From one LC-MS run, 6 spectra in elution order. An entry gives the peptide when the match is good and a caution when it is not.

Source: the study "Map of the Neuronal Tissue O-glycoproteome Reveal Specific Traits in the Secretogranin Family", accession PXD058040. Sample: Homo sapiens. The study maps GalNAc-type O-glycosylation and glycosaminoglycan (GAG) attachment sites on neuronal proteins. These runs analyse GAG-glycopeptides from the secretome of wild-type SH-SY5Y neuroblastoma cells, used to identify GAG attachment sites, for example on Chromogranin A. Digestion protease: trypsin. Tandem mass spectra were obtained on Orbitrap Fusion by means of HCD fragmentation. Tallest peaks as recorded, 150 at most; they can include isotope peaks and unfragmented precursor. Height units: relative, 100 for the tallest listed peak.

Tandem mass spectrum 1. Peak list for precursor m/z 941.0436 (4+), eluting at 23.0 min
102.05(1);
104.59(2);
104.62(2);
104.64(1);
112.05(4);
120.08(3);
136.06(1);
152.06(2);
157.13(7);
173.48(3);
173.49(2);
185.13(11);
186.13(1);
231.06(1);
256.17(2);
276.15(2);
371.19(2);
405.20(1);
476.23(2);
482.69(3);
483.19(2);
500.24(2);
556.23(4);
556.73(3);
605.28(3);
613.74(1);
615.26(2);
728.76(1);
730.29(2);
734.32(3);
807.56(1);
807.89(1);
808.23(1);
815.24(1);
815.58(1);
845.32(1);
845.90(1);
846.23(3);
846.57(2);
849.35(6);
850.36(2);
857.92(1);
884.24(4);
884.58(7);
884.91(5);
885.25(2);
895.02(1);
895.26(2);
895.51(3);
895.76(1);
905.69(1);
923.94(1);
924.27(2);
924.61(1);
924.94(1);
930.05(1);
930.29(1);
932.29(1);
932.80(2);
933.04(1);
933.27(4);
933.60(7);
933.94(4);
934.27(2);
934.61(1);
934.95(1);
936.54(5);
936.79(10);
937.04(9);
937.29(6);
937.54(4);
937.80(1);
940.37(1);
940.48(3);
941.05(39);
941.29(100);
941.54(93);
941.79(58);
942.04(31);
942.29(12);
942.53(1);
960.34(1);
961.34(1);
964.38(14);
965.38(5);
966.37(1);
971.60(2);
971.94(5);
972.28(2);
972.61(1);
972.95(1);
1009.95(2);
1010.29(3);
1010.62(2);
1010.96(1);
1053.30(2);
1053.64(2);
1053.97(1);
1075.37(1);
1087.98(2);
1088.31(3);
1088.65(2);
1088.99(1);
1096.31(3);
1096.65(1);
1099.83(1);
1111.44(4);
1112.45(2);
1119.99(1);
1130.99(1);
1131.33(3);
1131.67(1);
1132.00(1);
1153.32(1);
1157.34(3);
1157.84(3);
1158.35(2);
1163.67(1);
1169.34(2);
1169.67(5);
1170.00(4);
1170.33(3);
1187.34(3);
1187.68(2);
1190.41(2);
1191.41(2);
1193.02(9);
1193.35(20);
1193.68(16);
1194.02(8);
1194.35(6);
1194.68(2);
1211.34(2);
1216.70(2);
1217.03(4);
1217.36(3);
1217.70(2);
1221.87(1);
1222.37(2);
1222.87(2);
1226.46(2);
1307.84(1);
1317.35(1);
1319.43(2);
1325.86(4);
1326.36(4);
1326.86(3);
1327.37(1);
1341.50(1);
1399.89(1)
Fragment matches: 102.05 -> imm E, 120.08 -> imm F, 157.13 -> a2, 185.13 -> b2, 186.13 -> b2 isotope, 231.06 -> int DD, 256.17 -> b3, 276.15 -> y2, 371.19 -> b4, 405.20 -> y3, 476.23 -> y4, 482.69 -> y8 2+, 483.19 -> y8 2+ isotope, 500.24 -> b5, 556.23 -> y9 2+, 556.73 -> y9 2+ isotope, 605.28 -> y5, 613.74 -> y10 2+, 615.26 -> b6, 728.76 -> y12 2+, 730.29 -> b7, 734.32 -> y6, 845.32 -> b8, 849.35 -> y7, 850.36 -> y7 isotope, 895.02 -> y30 4+, 895.26 -> y30 4+ isotope, 895.51 -> y30 4+ 2nd isotope, 895.76 -> y30 4+ 3rd isotope, 936.54 -> p-H2O 4+, 936.79 -> p-NH3 4+, 937.04 -> p-NH3 4+ isotope, 937.29 -> p-NH3 4+ 2nd isotope, 937.54 -> p-NH3 4+ 3rd isotope, 941.05 -> p 4+, 941.29 -> p 4+ isotope, 941.54 -> p 4+ 2nd isotope, 941.79 -> p 4+ 3rd isotope, 960.34 -> b9, 961.34 -> b9 isotope, 964.38 -> y8, 965.38 -> y8 isotope, 966.37 -> y8 2nd isotope, 1075.37 -> b10, 1099.83 -> y18 2+, 1111.44 -> y9, 1112.45 -> y9 isotope, 1157.34 -> y19 2+, 1157.84 -> y19 2+ isotope, 1158.35 -> y19 2+ 2nd isotope, 1190.41 -> b11, 1191.41 -> b11 isotope, 1221.87 -> y20 2+, 1222.37 -> y20 2+ isotope, 1222.87 -> y20 2+ 2nd isotope, 1226.46 -> y10, 1319.43 -> b12, 1341.50 -> y11
Possible identities: {"LAADEDDDDDDEEDDDEDDDDDDFDDEEAEEK plus a calcium ion in place of two protons (+37.947 Da), site not determined": "90%"}
Taxon: Homo sapiens

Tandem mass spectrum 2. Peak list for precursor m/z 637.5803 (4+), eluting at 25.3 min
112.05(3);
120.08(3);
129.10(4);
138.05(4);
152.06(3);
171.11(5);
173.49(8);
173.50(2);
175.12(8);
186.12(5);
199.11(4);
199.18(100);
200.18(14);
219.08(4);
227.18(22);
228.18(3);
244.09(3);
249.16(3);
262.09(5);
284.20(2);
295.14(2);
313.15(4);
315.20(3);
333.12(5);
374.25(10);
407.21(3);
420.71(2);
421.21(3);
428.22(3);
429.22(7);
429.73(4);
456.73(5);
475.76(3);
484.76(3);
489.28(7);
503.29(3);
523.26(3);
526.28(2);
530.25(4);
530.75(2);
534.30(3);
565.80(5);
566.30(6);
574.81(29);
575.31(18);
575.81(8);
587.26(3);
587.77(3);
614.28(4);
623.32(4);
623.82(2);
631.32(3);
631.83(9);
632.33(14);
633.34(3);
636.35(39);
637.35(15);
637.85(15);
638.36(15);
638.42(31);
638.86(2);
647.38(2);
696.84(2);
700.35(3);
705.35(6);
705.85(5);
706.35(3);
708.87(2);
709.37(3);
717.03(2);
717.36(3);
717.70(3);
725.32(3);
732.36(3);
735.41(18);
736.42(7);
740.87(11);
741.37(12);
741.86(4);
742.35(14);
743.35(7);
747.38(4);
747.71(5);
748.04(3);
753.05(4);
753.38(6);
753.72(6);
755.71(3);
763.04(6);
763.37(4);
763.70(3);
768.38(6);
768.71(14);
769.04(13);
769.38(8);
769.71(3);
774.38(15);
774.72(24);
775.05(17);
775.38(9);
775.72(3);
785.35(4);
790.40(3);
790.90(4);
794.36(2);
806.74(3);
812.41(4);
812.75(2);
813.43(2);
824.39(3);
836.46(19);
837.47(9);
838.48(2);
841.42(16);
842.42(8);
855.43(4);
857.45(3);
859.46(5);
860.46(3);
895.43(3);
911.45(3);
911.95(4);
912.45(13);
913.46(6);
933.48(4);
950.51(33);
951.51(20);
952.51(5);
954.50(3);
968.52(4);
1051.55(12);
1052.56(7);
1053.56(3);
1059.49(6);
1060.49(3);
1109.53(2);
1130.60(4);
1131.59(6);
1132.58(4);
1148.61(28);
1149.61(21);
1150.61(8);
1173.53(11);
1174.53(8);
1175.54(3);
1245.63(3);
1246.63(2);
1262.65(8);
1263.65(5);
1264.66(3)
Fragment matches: 120.08 -> imm F, 171.11 -> int IG, 175.12 -> y1, 199.11 -> int PT, 199.18 -> a2, 200.18 -> a2 isotope, 219.08 -> int AM[Oxidation], 227.18 -> b2, 228.18 -> b2 isotope, 244.09 -> int GDA, 262.09 -> int M[Oxidation]N, 284.20 -> b3, 295.14 -> int NPT-H2O, 313.15 -> int NPT, 333.12 -> int AM[Oxidation]N, 374.25 -> y3, 475.76 -> y8 2+, 484.76 -> b9 2+, 489.28 -> y4, 526.28 -> y9 2+, 534.30 -> b10 2+, 565.80 -> y10-H2O 2+, 566.30 -> y10-H2O 2+ isotope, 574.81 -> y10 2+, 575.31 -> y10 2+ isotope, 575.81 -> y10 2+ 2nd isotope, 623.32 -> y11-NH3 2+, 623.82 -> y11-NH3 2+ isotope, 631.83 -> y11 2+, 632.33 -> y11 2+ isotope, 696.84 -> y12-NH3 2+, 700.35 -> b13 2+, 705.35 -> y12 2+, 705.85 -> y12 2+ isotope, 706.35 -> y12 2+ 2nd isotope, 708.87 -> y13-CH4SO 2+, 709.37 -> y13-CH4SO 2+ isotope, 717.03 -> y19 3+, 717.36 -> y19 3+ isotope, 717.70 -> y19 3+ 2nd isotope, 732.36 -> y13-NH3 2+, 735.41 -> y6, 736.42 -> y6 isotope, 740.87 -> y13 2+, 741.37 -> y13 2+ isotope, 741.86 -> y13 2+ 2nd isotope, 774.38 -> y21 3+, 774.72 -> y21 3+ isotope, 775.05 -> y21 3+ 2nd isotope, 775.38 -> y21 3+ 3rd isotope, 790.40 -> y14 2+, 790.90 -> b15-NH3 2+, 836.46 -> y7, 837.47 -> y7 isotope, 838.48 -> y7 2nd isotope, 911.45 -> y16 2+, 911.95 -> y16 2+ isotope, 933.48 -> y8-NH3, 950.51 -> y8, 951.51 -> y8 isotope, 952.51 -> y8 2nd isotope, 968.52 -> b9, 1051.55 -> y9, 1052.56 -> y9 isotope, 1053.56 -> y9 2nd isotope, 1130.60 -> y10-H2O, 1131.59 -> y10-NH3, 1148.61 -> y10, 1149.61 -> y10 isotope, 1150.61 -> y10 2nd isotope, 1245.63 -> y11-NH3, 1246.63 -> y11-NH3 isotope, 1262.65 -> y11, 1263.65 -> y11 isotope, 1264.66 -> y11 2nd isotope
Possible identities: {"LIGDAAK[Carbamidomethyl]NQVAM[Oxidation]NPTNTVFDAKR": "40%", "[Carbamidomethyl]-LIGDAAKNQVAM[Oxidation]NPTNTVFDAKR": "30%", "LIGD[Carbamidomethyl]AAKNQVAM[Oxidation]NPTNTVFDAKR": "5%"}
Same sequence; the site is what is uncertain.

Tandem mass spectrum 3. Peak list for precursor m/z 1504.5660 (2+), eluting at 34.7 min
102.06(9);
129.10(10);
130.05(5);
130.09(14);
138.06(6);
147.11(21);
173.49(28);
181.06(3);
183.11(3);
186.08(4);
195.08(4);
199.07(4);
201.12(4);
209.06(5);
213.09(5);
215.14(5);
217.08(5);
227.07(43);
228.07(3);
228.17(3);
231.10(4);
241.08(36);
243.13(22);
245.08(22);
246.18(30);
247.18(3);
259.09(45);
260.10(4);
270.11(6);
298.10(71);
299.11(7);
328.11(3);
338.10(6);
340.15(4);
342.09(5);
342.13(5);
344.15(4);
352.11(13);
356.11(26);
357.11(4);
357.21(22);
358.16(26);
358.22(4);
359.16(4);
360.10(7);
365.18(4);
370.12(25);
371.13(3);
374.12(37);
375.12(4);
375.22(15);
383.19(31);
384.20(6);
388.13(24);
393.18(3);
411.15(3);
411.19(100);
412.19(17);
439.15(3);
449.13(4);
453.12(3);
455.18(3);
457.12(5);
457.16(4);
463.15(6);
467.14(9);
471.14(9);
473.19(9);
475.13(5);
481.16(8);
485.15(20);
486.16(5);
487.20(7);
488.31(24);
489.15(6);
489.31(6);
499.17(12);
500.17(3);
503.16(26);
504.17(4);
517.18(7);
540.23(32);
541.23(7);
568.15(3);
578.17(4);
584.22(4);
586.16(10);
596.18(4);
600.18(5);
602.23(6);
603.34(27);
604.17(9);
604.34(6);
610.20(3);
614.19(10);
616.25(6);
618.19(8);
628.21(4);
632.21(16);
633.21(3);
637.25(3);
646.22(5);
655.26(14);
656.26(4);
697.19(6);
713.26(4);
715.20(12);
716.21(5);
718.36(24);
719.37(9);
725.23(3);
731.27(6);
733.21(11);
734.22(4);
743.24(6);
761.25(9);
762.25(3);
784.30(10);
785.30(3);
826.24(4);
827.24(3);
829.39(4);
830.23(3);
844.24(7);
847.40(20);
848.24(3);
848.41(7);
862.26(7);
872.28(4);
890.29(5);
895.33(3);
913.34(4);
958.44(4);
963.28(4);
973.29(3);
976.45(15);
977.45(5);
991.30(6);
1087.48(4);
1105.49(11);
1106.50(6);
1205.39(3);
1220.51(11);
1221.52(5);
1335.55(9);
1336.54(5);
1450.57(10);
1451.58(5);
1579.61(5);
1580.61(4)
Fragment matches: 102.06 -> a1, 129.10 -> y1-H2O, 130.09 -> y1-NH3, 147.11 -> y1, 199.07 -> a2, 209.06 -> b2-H2O, 215.14 -> int IE-CO, 217.08 -> int ED-CO, 227.07 -> b2, 228.07 -> b2 isotope, 228.17 -> y2-H2O, 231.10 -> int EE-CO, 241.08 -> int EE-H2O, 243.13 -> int IE, 245.08 -> int ED, 246.18 -> y2, 247.18 -> y2 isotope, 259.09 -> int EE, 260.10 -> int EE isotope, 270.11 -> a3, 298.10 -> b3, 299.11 -> b3 isotope, 340.15 -> int IED-H2O, 342.09 -> int EDD-H2O, 344.15 -> int DDL, 356.11 -> int EDE-H2O, 357.11 -> int EDE-H2O isotope, 357.21 -> y3-H2O, 358.16 -> int IED, 358.22 -> y3-H2O isotope, 359.16 -> int IED isotope, 360.10 -> int EDD, 370.12 -> int EEE-H2O, 371.13 -> int EEE-H2O isotope, 374.12 -> int EDE, 375.12 -> int EDE isotope, 375.22 -> y3, 383.19 -> a4, 384.20 -> a4 isotope, 388.13 -> int EEE, 393.18 -> b4-H2O, 411.19 -> b4, 412.19 -> b4 isotope, 473.19 -> int EDDL, 475.13 -> int EDDD, 487.20 -> int IEDE, 488.31 -> y4, 489.15 -> int EEDD, 489.31 -> y4 isotope, 503.16 -> int EDEE, 504.17 -> int EDEE isotope, 517.18 -> int EEEE, 540.23 -> b5, 541.23 -> b5 isotope, 603.34 -> y5, 604.34 -> y5 isotope, 637.25 -> b6-H2O, 655.26 -> b6, 656.26 -> b6 isotope, 718.36 -> y6, 719.37 -> y6 isotope, 784.30 -> b7, 785.30 -> b7 isotope, 829.39 -> y7-H2O, 847.40 -> y7, 848.41 -> y7 isotope, 895.33 -> b8-H2O, 913.34 -> b8, 958.44 -> y8-H2O, 976.45 -> y8, 977.45 -> y8 isotope, 1087.48 -> y9-H2O, 1105.49 -> y9, 1106.50 -> y9 isotope, 1220.51 -> y10, 1221.52 -> y10 isotope, 1335.55 -> y11, 1336.54 -> y11 isotope, 1450.57 -> y12, 1451.58 -> y12 isotope, 1579.61 -> y13, 1580.61 -> y13 isotope
Possible identities: {"EN[Ammonia-loss]AIEDEEEEEEEDDDEEEDDLEVK": "75%"}

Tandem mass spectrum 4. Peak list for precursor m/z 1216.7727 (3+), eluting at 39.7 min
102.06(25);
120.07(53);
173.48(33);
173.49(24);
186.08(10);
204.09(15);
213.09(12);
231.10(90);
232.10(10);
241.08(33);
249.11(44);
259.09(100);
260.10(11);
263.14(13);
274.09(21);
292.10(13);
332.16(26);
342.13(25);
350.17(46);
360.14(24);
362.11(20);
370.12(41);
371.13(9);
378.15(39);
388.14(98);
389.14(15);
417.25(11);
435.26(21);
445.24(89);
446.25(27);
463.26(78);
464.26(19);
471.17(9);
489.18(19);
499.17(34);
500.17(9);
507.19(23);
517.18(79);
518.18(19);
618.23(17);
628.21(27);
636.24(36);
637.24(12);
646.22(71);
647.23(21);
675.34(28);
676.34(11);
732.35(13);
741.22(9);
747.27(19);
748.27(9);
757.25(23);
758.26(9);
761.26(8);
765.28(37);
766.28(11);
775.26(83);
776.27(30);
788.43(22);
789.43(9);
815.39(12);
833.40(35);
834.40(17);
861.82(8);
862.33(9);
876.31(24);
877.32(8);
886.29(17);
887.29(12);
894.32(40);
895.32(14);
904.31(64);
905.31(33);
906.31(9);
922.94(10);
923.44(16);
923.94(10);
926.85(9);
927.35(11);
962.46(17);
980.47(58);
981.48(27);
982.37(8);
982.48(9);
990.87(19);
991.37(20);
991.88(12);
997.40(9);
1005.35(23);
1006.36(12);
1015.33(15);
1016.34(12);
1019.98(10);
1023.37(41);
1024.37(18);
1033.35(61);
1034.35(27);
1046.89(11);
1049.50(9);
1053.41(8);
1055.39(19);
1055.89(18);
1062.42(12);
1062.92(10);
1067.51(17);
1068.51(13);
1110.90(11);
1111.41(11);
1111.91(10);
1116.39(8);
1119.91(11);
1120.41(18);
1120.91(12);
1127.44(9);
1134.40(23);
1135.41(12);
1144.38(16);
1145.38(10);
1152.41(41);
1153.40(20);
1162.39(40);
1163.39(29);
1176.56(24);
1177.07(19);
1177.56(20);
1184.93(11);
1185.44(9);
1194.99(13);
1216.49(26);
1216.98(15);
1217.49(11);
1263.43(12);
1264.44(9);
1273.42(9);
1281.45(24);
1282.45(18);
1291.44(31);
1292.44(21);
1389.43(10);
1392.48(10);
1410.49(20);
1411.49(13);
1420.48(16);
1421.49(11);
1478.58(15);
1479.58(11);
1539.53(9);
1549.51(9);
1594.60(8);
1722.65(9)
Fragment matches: 102.06 -> y1-H2O, 120.07 -> y1, 213.09 -> int PD, 231.10 -> y2-H2O, 232.10 -> y2-H2O isotope, 241.08 -> int EE-H2O, 249.11 -> y2, 259.09 -> int EE, 260.10 -> int EE isotope, 263.14 -> b2, 332.16 -> b3-H2O, 350.17 -> b3, 360.14 -> y3-H2O, 370.12 -> int EEE-H2O, 371.13 -> int EEE-H2O isotope, 378.15 -> y3, 388.14 -> int EEE, 389.14 -> int EEE isotope, 435.26 -> a4, 445.24 -> b4-H2O, 446.25 -> b4-H2O isotope, 463.26 -> b4, 464.26 -> b4 isotope, 489.18 -> y4-H2O, 507.19 -> y4, 517.18 -> int EEEE, 518.18 -> int EEEE isotope, 618.23 -> y5-H2O, 636.24 -> y5, 637.24 -> y5 isotope, 675.34 -> b6, 676.34 -> b6 isotope, 732.35 -> b7, 747.27 -> y6-H2O, 748.27 -> y6-H2O isotope, 765.28 -> y6, 766.28 -> y6 isotope, 815.39 -> b8-H2O, 833.40 -> b8, 834.40 -> b8 isotope, 876.31 -> y7-H2O, 877.32 -> y7-H2O isotope, 894.32 -> y7, 895.32 -> y7 isotope, 962.46 -> b9-H2O, 980.47 -> b9, 981.48 -> b9 isotope, 982.48 -> b9 2nd isotope, 1005.35 -> y8-H2O, 1006.36 -> y8-H2O isotope, 1023.37 -> y8, 1024.37 -> y8 isotope, 1049.50 -> b10-H2O, 1067.51 -> b10, 1068.51 -> b10 isotope, 1134.40 -> y9-H2O, 1135.41 -> y9-H2O isotope, 1152.41 -> y9, 1153.40 -> y9 isotope, 1263.43 -> y10-H2O, 1264.44 -> y10-H2O isotope, 1281.45 -> y10, 1282.45 -> y10 isotope, 1392.48 -> y11-H2O, 1410.49 -> y11, 1411.49 -> y11 isotope, 1478.58 -> b13, 1479.58 -> b13 isotope, 1539.53 -> y12, 1722.65 -> b15
Possible identities: {"VYSLPDGTFSS[Phospho]DEDEEEEEEEEEEEEEEET": "80%", "VYSLPDGTFS[Phospho]SDEDEEEEEEEEEEEEEEET": "5%"}
Same sequence; the site is what is uncertain.
Taxon: Homo sapiens

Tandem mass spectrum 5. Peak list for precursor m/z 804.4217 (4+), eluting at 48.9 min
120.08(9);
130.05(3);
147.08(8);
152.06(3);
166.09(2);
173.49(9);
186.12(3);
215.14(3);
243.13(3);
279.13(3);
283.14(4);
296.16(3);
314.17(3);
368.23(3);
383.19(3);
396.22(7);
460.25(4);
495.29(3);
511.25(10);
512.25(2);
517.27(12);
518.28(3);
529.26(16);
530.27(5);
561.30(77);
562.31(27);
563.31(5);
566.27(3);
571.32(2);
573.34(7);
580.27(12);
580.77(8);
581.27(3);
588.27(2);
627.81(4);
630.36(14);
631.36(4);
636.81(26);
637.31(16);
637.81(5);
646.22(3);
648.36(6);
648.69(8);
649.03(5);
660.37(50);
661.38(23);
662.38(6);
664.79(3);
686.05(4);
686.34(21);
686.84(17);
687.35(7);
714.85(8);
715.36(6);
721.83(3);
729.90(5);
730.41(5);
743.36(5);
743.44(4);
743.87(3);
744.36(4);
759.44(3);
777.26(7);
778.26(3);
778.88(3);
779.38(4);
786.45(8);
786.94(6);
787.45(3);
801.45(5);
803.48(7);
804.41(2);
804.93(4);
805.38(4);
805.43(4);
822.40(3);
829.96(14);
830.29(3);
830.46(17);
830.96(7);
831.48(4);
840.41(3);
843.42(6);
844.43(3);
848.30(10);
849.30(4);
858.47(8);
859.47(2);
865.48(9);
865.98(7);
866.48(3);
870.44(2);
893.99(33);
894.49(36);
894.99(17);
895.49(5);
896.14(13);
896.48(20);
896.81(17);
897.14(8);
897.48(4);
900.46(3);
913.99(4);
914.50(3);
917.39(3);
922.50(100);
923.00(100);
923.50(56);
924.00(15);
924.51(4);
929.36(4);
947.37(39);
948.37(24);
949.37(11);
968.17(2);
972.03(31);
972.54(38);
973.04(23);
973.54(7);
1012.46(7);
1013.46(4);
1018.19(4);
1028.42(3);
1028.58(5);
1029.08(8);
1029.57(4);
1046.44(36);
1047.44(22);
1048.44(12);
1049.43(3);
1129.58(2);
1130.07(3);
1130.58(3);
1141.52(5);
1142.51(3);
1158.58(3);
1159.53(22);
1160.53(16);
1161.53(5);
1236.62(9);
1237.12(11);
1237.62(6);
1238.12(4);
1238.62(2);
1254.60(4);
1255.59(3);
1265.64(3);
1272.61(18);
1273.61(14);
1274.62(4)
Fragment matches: 120.08 -> imm F, 130.05 -> y1-NH3, 147.08 -> y1, 215.14 -> a2, 243.13 -> b2, 296.16 -> b3-H2O, 314.17 -> b3, 383.19 -> b4-H2O, 511.25 -> b5-H2O, 512.25 -> b5-H2O isotope, 517.27 -> y4, 518.28 -> y4 isotope, 529.26 -> b5, 530.27 -> b5 isotope, 588.27 -> int PEFVD, 630.36 -> y5, 631.36 -> y5 isotope, 648.36 -> y18 3+, 648.69 -> y18 3+ isotope, 649.03 -> y18 3+ 2nd isotope, 686.05 -> y19 3+, 729.90 -> y12 2+, 730.41 -> y12 2+ isotope, 743.44 -> y6, 786.45 -> y13 2+, 786.94 -> y13 2+ isotope, 822.40 -> b8-H2O, 829.96 -> y14 2+, 830.46 -> y14 2+ isotope, 830.96 -> y14 2+ 2nd isotope, 840.41 -> b8, 858.47 -> y7, 859.47 -> y7 isotope, 865.48 -> y15 2+, 865.98 -> y15 2+ isotope, 866.48 -> y15 2+ 2nd isotope, 893.99 -> y16 2+, 894.49 -> y16 2+ isotope, 894.99 -> y16 2+ 2nd isotope, 895.49 -> y16 2+ 3rd isotope, 896.14 -> y25 3+, 896.48 -> y25 3+ isotope, 896.81 -> y25 3+ 2nd isotope, 897.14 -> y25 3+ 3rd isotope, 913.99 -> y17-NH3 2+, 914.50 -> y17-NH3 2+ isotope, 922.50 -> y17 2+, 923.00 -> y17 2+ isotope, 923.50 -> y17 2+ 2nd isotope, 924.00 -> y17 2+ 3rd isotope, 972.03 -> y18 2+, 972.54 -> y18 2+ isotope, 973.04 -> y18 2+ 2nd isotope, 973.54 -> y18 2+ 3rd isotope, 1012.46 -> b10, 1013.46 -> b10 isotope, 1028.58 -> y19 2+, 1029.08 -> y19 2+ isotope, 1029.57 -> y19 2+ 2nd isotope, 1129.58 -> b22 2+, 1130.07 -> b22 2+ isotope, 1130.58 -> b22 2+ 2nd isotope, 1141.52 -> b11-H2O, 1159.53 -> b11, 1160.53 -> b11 isotope, 1161.53 -> b11 2nd isotope, 1236.62 -> b24 2+, 1237.12 -> b24 2+ isotope, 1237.62 -> b24 2+ 2nd isotope, 1238.12 -> b24 2+ 3rd isotope, 1254.60 -> b12-H2O, 1255.59 -> b12-NH3, 1272.61 -> b12, 1273.61 -> b12 isotope, 1274.62 -> b12 2nd isotope
Possible identities: {"ELASQPDVDGFLVGGASLKPEFVDIINAK[Carbamidomethyl]Q": "75%"}

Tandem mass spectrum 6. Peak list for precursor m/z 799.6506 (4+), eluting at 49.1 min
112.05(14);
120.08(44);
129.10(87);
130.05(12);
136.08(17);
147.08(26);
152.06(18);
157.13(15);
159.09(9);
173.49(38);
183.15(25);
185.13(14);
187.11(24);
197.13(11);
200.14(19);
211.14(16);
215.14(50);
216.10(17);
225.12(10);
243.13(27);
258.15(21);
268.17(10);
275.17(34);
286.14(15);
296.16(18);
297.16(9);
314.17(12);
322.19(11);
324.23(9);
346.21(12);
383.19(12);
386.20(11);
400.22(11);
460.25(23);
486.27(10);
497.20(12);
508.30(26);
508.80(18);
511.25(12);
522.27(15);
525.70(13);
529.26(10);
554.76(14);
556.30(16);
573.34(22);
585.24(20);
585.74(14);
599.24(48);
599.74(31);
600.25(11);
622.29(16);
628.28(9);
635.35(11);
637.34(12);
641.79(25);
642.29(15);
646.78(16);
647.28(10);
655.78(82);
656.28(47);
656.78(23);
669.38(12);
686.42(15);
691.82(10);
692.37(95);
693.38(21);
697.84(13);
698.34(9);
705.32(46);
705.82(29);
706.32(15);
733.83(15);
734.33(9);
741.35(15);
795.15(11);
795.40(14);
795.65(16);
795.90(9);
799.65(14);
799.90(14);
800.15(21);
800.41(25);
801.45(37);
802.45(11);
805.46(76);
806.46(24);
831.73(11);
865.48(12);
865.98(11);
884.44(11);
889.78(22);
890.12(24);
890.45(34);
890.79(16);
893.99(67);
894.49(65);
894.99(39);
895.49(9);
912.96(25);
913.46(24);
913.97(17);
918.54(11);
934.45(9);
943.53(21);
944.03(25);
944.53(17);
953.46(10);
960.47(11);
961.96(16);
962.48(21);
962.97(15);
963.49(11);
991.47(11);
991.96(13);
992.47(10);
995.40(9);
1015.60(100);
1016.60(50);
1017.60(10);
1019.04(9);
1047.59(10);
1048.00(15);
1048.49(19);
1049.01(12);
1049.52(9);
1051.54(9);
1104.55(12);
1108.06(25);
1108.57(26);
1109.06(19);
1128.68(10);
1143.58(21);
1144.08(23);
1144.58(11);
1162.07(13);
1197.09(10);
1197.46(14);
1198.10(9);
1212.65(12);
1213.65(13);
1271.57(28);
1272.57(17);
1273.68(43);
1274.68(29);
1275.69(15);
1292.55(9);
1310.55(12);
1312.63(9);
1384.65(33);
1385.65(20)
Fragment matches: 120.08 -> imm F, 130.05 -> y1-NH3, 147.08 -> y1, 215.14 -> a2, 216.10 -> int GAS, 225.12 -> b2-H2O, 243.13 -> b2, 258.15 -> y2-NH3, 275.17 -> y2, 296.16 -> b3-H2O, 314.17 -> b3, 346.21 -> y3, 383.19 -> b4-H2O, 400.22 -> int LASQ, 460.25 -> y4, 511.25 -> b5-H2O, 529.26 -> b5, 573.34 -> y5, 637.34 -> y11 2+, 686.42 -> y6, 795.15 -> p-H2O 4+, 795.40 -> p-NH3 4+, 795.65 -> p-NH3 4+ isotope, 795.90 -> p-NH3 4+ 2nd isotope, 799.65 -> p 4+, 799.90 -> p 4+ isotope, 800.15 -> p 4+ 2nd isotope, 800.41 -> p 4+ 3rd isotope, 801.45 -> y7, 802.45 -> y7 isotope, 865.48 -> y16 2+, 865.98 -> y16 2+ isotope, 889.78 -> y25 3+, 890.12 -> y25 3+ isotope, 890.45 -> y25 3+ 2nd isotope, 890.79 -> y25 3+ 3rd isotope, 893.99 -> y17 2+, 894.49 -> y17 2+ isotope, 894.99 -> y17 2+ 2nd isotope, 895.49 -> y17 2+ 3rd isotope, 943.53 -> y18 2+, 944.03 -> y18 2+ isotope, 944.53 -> y18 2+ 2nd isotope, 961.96 -> b19 2+, 1047.59 -> y9, 1273.68 -> y11, 1274.68 -> y11 isotope, 1275.69 -> y11 2nd isotope, 1292.55 -> b12-H2O, 1310.55 -> b12
Possible identities: {"ELASQPDVDGFLVGGASLKPEFVDIINAKQ + a calcium ion in place of two protons (+37.947 Da) (site open)": "90%"}
Taxon: Homo sapiens